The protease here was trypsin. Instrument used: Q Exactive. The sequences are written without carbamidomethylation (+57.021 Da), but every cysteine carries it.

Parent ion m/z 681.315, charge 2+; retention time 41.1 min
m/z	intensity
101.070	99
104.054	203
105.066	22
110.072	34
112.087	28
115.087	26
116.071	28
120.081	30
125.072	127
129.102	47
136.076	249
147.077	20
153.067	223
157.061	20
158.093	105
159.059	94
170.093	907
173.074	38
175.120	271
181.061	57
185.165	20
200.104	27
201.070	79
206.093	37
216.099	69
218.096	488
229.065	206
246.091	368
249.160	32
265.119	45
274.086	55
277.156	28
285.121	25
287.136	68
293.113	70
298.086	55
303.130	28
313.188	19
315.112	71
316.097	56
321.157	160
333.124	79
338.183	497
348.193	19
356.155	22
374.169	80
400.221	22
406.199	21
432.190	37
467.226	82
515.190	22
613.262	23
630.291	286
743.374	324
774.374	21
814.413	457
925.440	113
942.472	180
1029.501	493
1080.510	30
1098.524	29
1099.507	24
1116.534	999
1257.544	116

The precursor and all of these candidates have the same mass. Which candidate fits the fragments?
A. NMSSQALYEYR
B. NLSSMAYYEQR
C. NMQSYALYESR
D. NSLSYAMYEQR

A, sequence NMSSQALYEYR. b and y ions matched in the spectrum: 11 for A, 1 for B, 3 for C and 1 for D.

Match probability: 99%
Peaks accounted for: y9 1116.534, y2 338.183, y8 1029.501, a2 218.096, y6 814.413, b2 246.091, y5 743.374, y4 630.291, y1 175.120, immonium Y 136.076, b2-NH3 229.065, immonium M 104.054, y7 942.472, y2-NH3 321.157, y7-NH3 925.440, y1-NH3 158.093, immonium Q 101.070, y3 467.226, int(SSQA) 374.169, b3 333.124, b3-H2O 315.112, int(YE) 293.113, int(SQ) 216.099, int(SQA) 287.136, b3-NH3 316.097, int(YE-CO) 265.119, int(LY-CO) 249.160, y9-H2O 1098.524, int(SSQ) 303.130, immonium R-NH3 112.087, int(LY) 277.156, int(QA) 200.104, int(SSQ-H2O) 285.121, y9-NH3 1099.507, y4-NH3 613.262, int(SQAL) 400.221, int(LYE) 406.199, int(QAL) 313.188, int(ALY) 348.193